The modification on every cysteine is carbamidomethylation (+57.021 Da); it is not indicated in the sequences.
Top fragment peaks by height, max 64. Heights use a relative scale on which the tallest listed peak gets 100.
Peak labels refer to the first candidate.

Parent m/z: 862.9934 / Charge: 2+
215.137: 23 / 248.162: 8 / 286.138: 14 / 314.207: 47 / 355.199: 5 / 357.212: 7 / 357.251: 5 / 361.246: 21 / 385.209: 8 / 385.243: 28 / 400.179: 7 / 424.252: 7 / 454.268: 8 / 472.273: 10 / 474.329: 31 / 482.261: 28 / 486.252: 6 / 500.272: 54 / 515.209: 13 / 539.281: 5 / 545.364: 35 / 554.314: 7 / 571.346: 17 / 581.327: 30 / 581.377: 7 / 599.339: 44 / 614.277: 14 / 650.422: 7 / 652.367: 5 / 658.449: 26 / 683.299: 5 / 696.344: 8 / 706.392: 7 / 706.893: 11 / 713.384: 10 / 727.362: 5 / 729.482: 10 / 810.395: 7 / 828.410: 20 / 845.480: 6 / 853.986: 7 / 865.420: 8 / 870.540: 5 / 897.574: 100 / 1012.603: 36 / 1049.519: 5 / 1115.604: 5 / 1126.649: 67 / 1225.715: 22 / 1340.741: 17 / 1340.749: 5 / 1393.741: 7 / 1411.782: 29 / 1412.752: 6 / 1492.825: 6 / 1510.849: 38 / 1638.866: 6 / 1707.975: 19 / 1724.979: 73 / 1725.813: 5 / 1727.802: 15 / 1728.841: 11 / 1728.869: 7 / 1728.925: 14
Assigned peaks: 248.162 y2 +TK | 361.246 y3 +I | 474.329 y4 +L | 545.364 y5 +A | 658.449 y6 +L | 729.482 y7 +A | 897.574 y9 +PA | 1012.603 y10 +D | 1126.649 y11 +N | 1225.715 y12 +V | 1340.741 y13 +D | 1411.782 y14 +A | 706.392 y14(2+) | 1510.849 y15 +V | 215.137 b2 +TL | 314.207 b3 +V | 385.243 b4 +A | 500.272 b5 +D | 599.339 b6 +V | 713.384 b7 +N | 828.410 b8 +D | 1492.825 y15-H2O | 482.261 b5-H2O | 581.327 b6-H2O | 810.395 b8-H2O | 1049.519 b11-H2O | 357.251 a4 | 472.273 a5 | 571.346 a6 | 853.986 precursor-H2O(2+) | 1724.979 precursor | 286.138 internal VAD | 385.209 internal VADV | 400.179 internal ADVN | 706.893 y14(2+) isotope
Interpretation: TLVADVNDPAALALITK, 99%
PTMs: none | Formula: C77H133N19O25 | Mass error: +0.1 ppm | Matched intensity: 80% | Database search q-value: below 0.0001 | Taxon: Caulobacter vibrioides | Neutral mass: 1723.972 Da

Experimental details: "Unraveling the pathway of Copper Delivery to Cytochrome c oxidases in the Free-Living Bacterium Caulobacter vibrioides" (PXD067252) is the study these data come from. Species of origin: Caulobacter vibrioides NA1000. Conditions of this sample: strain: NA1000; material: whole cells. Proteolytic enzyme: trypsin. These spectra were measured on timsTOF Pro.